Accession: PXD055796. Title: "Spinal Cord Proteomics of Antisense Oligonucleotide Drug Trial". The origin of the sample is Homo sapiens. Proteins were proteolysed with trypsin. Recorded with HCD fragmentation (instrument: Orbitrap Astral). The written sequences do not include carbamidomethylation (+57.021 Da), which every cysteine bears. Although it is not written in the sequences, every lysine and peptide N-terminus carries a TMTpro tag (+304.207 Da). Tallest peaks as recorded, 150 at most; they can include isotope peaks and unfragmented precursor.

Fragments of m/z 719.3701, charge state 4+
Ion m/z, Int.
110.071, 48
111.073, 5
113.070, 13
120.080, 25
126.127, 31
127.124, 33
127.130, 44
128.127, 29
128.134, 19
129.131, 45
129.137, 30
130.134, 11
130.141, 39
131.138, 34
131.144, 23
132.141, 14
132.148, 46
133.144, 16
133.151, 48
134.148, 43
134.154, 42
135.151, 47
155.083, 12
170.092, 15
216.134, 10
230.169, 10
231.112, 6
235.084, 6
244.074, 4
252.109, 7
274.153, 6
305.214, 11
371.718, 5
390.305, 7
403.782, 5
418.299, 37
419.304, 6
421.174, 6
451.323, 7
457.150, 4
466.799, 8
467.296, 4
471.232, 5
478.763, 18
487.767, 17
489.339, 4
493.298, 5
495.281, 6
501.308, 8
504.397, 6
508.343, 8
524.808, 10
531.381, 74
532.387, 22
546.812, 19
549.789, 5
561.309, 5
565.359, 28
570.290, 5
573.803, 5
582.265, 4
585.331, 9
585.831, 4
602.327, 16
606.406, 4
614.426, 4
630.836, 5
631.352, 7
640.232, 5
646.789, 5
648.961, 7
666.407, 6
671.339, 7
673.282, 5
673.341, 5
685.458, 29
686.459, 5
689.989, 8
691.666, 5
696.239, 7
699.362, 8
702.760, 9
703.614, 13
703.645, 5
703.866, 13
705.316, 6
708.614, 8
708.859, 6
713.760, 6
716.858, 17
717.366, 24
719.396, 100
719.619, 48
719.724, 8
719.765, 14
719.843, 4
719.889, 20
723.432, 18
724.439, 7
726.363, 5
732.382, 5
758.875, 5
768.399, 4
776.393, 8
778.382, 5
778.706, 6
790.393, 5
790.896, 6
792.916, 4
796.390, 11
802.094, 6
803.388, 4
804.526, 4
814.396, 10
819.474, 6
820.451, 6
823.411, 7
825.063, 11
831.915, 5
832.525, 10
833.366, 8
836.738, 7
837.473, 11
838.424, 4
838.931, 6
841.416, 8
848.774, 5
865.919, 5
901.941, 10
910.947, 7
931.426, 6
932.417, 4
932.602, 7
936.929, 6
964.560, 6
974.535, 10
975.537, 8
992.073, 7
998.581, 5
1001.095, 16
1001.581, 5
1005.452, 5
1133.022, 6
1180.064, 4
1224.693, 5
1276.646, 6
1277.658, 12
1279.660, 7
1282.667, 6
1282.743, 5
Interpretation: IIPGFM(+15.99)CQGGDFTRHNGTGGK
Estimated confidence: firm
Chemical formula: C112[13C]14H198N32[15N]4O36S2 | Calculated mass: 2873.4562 Da | Explained intensity: 53% | From protein: Peptidyl-prolyl cis-trans isomerase A (PPIA, P62937) | Position in protein: 56-76 | Species: Homo sapiens | Order taken from the database: P3-G4, M6-R14
What each peak is: b2 (531.38) | imm(H) (110.07) | reporter (133.15) | reporter (135.15) | reporter (132.15) | reporter (129.13) | reporter (127.13) | reporter (134.15) | reporter (134.15) | reporter (130.14) | b1 (418.30) | reporter (131.14) | reporter (127.12) | reporter (126.13) | reporter (129.14) | reporter (128.13) | b4 (685.46) | y3 (565.36) | imm(F) (120.08) | reporter (131.14) | b2 iso1 (532.39) | reporter (128.13) | y7-H2O++ (478.76) | y5 (723.43) | y7++ (487.77) | reporter (133.14) | reporter (132.14) | intact tag (305.21) | reporter (130.13) | y6 (837.47) | y7 (974.54) | b5 (832.53) | y7 iso1 (975.54) | y2 (508.34) | y1 (451.32) | y5 iso1 (724.44) | a1 (390.31) | internal GDFT (421.17) | y6-NH3 (820.45) | b1 iso1 (419.30) | y6-H2O (819.47) | y4 (666.41) | imm(H) iso1 (111.07) | b4 iso1 (686.46) | a5 (804.53)